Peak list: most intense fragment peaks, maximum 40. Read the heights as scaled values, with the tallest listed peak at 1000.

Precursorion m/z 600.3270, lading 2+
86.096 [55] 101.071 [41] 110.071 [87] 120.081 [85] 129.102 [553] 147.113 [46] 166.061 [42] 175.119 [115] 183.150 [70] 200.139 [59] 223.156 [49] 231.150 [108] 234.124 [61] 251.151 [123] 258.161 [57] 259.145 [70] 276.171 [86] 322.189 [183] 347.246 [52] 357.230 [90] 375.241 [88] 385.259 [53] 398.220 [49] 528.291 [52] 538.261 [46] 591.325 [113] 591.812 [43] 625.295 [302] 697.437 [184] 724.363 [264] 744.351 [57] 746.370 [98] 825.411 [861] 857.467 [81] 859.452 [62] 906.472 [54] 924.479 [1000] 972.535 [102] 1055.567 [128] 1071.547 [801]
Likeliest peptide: KFVTVSSEFR (confidence 99%)
Modifications: none
Molecular formula: C55H86N14O16
Calculated mass: 1198.6346 Da
Error: +4.0 ppm
Explained intensity: 67%
Cleavages seen: 8 of 9
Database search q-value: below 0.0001
Protein: Myosin F (TGME49_278870, A0A125YRU2)
Protein positions: 692-701
Neutral mass: 1198.639 Da
Stretches of unproven order: S7-E8
Ions assigned:
86.096 [55][unassigned] 101.071 [41][unassigned] 110.071 [87][unassigned] 120.081 [85][imm F] 129.102 [553][unassigned] 147.113 [46][unassigned] 166.061 [42][unassigned] 175.119 [115][y1] 183.150 [70][unassigned] 200.139 [59][unassigned] 223.156 [49][unassigned] 231.150 [108][unassigned] 234.124 [61][unassigned] 251.151 [123][unassigned] 258.161 [57][b2-18] 259.145 [70][b2-17] 276.171 [86][b2] 322.189 [183][y2] 347.246 [52][a3] 357.230 [90][b3-18] 375.241 [88][b3] 385.259 [53][unassigned] 398.220 [49][unassigned] 528.291 [52][unassigned] 538.261 [46][y4] 591.325 [113][p-18^2+] 591.812 [43][p-17^2+] 625.295 [302][y5] 697.437 [184][unassigned] 724.363 [264][y6] 744.351 [57][unassigned] 746.370 [98][unassigned] 825.411 [861][y7] 857.467 [81][unassigned] 859.452 [62][unassigned] 906.472 [54][y8-18] 924.479 [1000][y8] 972.535 [102][unassigned] 1055.567 [128][unassigned] 1071.547 [801][y9]
Likely co-fragmented peptide: LHFMSQPTC(cam)PSKPLR (3+), giving b2 251.15, y3 385.26, b3 398.22, y6 697.44, b6 744.35, y7 857.47, y9 1055.57

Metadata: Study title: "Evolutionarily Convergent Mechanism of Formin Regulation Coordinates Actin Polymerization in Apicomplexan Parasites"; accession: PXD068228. Sample from Toxoplasma gondii ME49. Sample conditions: strain: ME49; extract: in-gel tryptic digest. Cleaved with trypsin. The spectra were recorded on Orbitrap Eclipse.